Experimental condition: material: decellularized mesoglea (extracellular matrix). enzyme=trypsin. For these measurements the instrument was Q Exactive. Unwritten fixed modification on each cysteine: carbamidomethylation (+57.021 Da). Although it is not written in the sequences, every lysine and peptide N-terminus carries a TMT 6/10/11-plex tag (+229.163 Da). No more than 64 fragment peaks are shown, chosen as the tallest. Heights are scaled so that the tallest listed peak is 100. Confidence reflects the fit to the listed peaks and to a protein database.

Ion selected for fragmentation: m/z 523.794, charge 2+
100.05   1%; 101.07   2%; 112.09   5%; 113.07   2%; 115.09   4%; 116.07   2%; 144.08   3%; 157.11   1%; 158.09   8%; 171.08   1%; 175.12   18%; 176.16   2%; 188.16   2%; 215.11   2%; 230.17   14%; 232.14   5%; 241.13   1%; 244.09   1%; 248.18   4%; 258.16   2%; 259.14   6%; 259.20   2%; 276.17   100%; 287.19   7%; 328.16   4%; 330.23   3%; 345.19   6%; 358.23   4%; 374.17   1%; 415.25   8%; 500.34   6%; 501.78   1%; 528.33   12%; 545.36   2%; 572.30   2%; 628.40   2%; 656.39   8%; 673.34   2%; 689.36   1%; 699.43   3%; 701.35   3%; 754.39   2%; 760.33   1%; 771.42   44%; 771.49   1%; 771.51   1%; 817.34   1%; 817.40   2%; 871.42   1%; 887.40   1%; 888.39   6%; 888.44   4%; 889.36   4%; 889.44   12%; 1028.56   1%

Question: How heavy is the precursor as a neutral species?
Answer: 1045.573 Da, found by subtracting 1.00728 from the m/z and multiplying the difference by 2.

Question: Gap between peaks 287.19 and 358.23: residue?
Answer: They sit 71.04 apart, and that matches alanine (A) (residue mass 71.04).

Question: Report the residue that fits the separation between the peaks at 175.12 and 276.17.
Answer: With a residue mass of 101.05, threonine (T) matches the gap of 101.05.

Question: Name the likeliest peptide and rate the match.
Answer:
#1 GAGLQDTR 99%

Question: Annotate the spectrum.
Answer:
ion	m/z
y2	276.17
b6	771.42
y1	175.12
tag ion	230.17
b4	528.33
b3	415.25
b5	656.39
y1-NH3	158.09
b1	287.19
y2-NH3	259.14
a4	500.34
Imm-R-NH3	112.09
b2	358.23
a2	330.23
a5	628.40
y2-H2O	258.16
Imm-Q	101.07
a1	259.20
b6-NH3	754.39
y3-NH3	374.17
int(QD)	244.09
y6	689.36
y1-H2O	157.11

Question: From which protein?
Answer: AAA+ ATPase domain-containing protein (NEMVEDRAFT_v1g159788, A7RKK0), residues 2907 to 2914.

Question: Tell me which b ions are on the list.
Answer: b1, b2, b3, b4, b5 and b6.

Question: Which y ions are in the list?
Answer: y1, y2 and y6.

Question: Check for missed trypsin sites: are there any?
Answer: None.